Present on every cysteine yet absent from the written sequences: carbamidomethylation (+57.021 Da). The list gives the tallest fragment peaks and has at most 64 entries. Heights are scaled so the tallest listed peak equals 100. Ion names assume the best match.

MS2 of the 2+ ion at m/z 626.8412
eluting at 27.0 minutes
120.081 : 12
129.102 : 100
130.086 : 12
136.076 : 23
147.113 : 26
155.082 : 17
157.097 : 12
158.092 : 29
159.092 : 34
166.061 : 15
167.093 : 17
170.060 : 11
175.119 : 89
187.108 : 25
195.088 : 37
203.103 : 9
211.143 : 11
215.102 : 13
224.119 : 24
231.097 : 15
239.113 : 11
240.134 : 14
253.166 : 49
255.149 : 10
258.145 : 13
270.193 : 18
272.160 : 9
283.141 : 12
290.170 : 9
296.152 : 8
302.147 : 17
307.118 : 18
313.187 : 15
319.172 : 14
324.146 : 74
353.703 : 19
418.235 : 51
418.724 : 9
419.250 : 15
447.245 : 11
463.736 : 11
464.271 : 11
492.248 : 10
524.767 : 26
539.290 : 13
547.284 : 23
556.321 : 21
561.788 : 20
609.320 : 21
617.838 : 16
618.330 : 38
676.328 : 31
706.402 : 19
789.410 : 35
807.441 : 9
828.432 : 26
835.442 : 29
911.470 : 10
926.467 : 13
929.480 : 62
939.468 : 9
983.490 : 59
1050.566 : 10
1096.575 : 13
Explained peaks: 175.119 = y1; 319.172 = y3; 547.284 = y5; 676.328 = y6; 789.410 = y7; 926.467 = y8; 463.736 = y8²⁺; 983.490 = y9; 492.248 = y9²⁺; 270.193 = b2; 464.271 = b4; 706.402 = b6; 353.703 = b6²⁺; 835.442 = b7; 158.092 = y1-NH3; 302.147 = y3-NH3; 561.788 = y10-NH3²⁺; 253.166 = b2-NH3; 447.245 = b4-NH3; 807.441 = a7; 617.838 = parent-H2O²⁺; 618.330 = parent-NH3²⁺; 129.102 = int. VG-CO; 157.097 = int. VG; 167.093 = int. GH-CO; 195.088 = int. GH
Suggested sequence: LRGHLEEVGSR (firm, 99%)
PTMs: none; Formula: C52H89N19O17; Monoisotopic mass: 1251.6684 Da; Cleavages seen: 8 of 10; Neutral mass: 1251.668 Da

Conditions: Digestion protease: trypsin. The instrument used was Q Exactive.